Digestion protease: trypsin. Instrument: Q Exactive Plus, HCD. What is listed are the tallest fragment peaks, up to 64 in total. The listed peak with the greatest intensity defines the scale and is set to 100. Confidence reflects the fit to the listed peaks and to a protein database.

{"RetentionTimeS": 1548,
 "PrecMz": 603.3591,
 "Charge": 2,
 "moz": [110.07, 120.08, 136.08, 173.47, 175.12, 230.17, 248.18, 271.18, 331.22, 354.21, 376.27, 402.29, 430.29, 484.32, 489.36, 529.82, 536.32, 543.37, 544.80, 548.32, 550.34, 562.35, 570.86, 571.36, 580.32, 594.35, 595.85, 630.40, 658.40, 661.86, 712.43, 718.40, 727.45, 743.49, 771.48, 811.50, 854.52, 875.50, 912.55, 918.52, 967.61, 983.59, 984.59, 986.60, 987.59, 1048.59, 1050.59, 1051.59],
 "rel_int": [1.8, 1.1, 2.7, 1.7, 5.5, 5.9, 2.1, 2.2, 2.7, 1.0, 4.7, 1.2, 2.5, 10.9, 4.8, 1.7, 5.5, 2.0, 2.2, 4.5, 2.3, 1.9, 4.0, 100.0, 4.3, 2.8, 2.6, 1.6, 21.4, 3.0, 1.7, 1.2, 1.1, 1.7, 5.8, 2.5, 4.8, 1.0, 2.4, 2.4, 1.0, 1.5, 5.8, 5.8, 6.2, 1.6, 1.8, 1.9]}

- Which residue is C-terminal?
  R = arginine.

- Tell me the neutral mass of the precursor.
  In daltons, 1204.704, from (m/z − 1.00728) × 2.

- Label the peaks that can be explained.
  175.12 y1, 548.32 y4, 875.50 y7, 331.22 b1, 430.29 b2, 543.37 b3, 658.40 b4, 771.48 b5, 918.52 b6, 271.18 y2-NH3, 484.32 y4-CH4SO, 712.43 y6-CH4SO, 811.50 y7-CH4SO, 854.52 b6-CH4SO, 967.61 b7-CH4SO, 402.29 a2, 630.40 a4, 743.49 a5, 571.36 p-CH4SO++, 594.35 p-H2O++, 230.17 tag ion

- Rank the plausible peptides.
    [TMT6plex]-TVLDLM[Oxidation]LR (confidence 0.99)

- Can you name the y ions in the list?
  y1, y4 and y7.